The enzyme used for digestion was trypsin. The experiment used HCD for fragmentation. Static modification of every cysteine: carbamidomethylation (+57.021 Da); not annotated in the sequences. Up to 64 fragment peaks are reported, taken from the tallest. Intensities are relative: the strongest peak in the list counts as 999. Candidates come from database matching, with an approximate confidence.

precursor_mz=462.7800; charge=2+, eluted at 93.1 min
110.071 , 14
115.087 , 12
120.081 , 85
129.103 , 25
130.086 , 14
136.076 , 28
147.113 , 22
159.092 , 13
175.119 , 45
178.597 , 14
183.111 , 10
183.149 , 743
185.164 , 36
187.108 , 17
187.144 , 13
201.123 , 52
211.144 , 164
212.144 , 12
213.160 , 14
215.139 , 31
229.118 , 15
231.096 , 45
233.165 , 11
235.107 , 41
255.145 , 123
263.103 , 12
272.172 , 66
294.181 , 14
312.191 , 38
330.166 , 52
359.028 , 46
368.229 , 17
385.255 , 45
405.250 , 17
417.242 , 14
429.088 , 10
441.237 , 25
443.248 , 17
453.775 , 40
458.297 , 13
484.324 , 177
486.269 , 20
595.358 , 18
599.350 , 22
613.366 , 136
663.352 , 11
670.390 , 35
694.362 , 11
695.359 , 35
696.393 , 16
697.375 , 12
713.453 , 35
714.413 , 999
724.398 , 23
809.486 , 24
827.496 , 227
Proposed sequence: PITEVLPR, 0.99
Mass error: +1.5 ppm
Matched intensity: 83%
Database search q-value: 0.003
Annotated peaks:
m/z 175.119: y1
m/z 272.172: y2
m/z 385.255: y3
m/z 484.324: y4
m/z 613.366: y5
m/z 714.413: y6
m/z 827.496: y7
m/z 211.144: b2
m/z 312.191: b3
m/z 441.237: b4
m/z 255.145: y2-NH3
m/z 368.229: y3-NH3
m/z 595.358: y5-H2O
m/z 809.486: y7-H2O
m/z 405.250: y7-H2O^2+
m/z 294.181: b3-H2O
m/z 183.149: a2
m/z 453.775: p-H2O^2+
m/z 185.164: internal VL-CO
m/z 187.144: internal IT-CO
m/z 201.123: internal EV-CO
m/z 213.160: internal VL
m/z 215.139: internal IT
m/z 229.118: internal EV
m/z 231.096: internal TE
m/z 330.166: internal TEV
m/z 443.248: internal ITEV